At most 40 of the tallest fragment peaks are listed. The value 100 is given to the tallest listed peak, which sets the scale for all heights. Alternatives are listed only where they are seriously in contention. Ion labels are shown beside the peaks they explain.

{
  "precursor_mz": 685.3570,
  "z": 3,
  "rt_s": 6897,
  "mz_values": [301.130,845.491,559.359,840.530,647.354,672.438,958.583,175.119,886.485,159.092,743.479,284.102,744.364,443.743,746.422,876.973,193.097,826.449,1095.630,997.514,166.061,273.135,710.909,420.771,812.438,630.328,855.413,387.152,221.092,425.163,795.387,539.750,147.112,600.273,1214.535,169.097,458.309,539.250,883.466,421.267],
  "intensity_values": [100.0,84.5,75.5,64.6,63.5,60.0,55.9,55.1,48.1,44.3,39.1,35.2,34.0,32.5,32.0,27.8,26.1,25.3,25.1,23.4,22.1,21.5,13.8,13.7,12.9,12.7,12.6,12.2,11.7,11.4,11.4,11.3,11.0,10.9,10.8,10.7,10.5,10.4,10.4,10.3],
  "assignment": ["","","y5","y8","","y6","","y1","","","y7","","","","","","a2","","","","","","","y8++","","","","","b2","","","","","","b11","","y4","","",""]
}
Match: GYDSDKVTFSNPAITALVR, probability 90%
Mods: none; Elemental formula: C91H144N24O30; Calculated monoisotopic mass: 2053.0480 Da; Precursor error: +0.6 ppm; Bond coverage: 7 of 18; Protein: Nitrogen fixation protein NifA (B9G79_17515, A0A1Z3NCQ1); Location: 39-57; Order not shown by the fragments: G1-Y2, D3-N11, A16-V18

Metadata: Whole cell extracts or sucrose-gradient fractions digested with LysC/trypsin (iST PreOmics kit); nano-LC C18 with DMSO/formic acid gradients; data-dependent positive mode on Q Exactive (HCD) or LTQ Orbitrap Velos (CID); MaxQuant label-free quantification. Sample conditions: organism: Bdellovibrio bacteriovorus; material: cells; extract: whole cell extract; method: Q Exactive, HCD, 120 min gradient. Protein digestion was performed with trypsin. Tandem mass spectra were obtained by HCD.